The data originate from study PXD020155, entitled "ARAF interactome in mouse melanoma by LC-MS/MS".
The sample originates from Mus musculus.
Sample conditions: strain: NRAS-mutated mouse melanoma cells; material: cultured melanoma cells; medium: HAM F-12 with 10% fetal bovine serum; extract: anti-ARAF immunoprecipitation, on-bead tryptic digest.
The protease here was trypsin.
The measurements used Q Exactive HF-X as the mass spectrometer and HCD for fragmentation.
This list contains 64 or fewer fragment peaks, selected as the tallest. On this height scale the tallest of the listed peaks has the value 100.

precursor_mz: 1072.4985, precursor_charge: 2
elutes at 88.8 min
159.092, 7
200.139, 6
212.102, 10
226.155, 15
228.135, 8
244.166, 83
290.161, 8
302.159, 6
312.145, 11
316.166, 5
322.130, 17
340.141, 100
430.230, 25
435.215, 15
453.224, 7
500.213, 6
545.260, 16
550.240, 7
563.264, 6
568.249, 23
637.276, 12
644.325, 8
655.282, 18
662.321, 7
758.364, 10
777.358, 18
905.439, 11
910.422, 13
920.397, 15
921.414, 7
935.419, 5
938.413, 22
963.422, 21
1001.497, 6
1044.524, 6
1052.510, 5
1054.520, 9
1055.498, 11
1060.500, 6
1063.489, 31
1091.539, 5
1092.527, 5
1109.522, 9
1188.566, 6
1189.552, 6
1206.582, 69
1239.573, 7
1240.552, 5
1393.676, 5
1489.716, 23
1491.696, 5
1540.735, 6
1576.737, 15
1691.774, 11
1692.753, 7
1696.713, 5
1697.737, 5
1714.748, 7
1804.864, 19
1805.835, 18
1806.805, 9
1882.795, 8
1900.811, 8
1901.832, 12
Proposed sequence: HW[Oxidation]LDSPWPGFFNVDGEPK
Match confidence: likely, 65%
Other candidates: H[Oxidation]WLDSPWPGFFNVDGEPK [unlikely, 5%]
The doubt is over which residue is modified.
Neutral mass: 2142.982 Da
Fragment ions under the best match:
- y2+, 244.166
- y4+, 430.230
- y5+, 545.260
- y6+, 644.325
- y7+, 758.364
- y8+, 905.439
- y9+, 1052.510
- y10+, 1109.522
- y11+, 1206.582
- y13+, 1489.716
- y14+, 1576.737
- y15+, 1691.774
- y16+, 1804.864
- b2+, 340.141
- b3+, 453.224
- b4+, 568.249
- b5+, 655.282
- b7+, 938.413
- b10+, 1239.573
- b14+, 1714.748
- b16+, 1900.811
- y2-H2O+, 226.155
- y11-H2O+, 1188.566
- y11-NH3+, 1189.552
- b2-H2O+, 322.130
- b3-H2O+, 435.215
- b4-H2O+, 550.240
- b5-H2O+, 637.276
- b7-H2O+, 920.397
- b14-NH3+, 1697.737
- b16-H2O+, 1882.795
- a2+, 312.145
- a7+, 910.422
- precursor-H2O++, 1063.489
- int. W[Oxidation]L, 316.166
- int. PGFFN, 563.264
- Imm-W, 159.092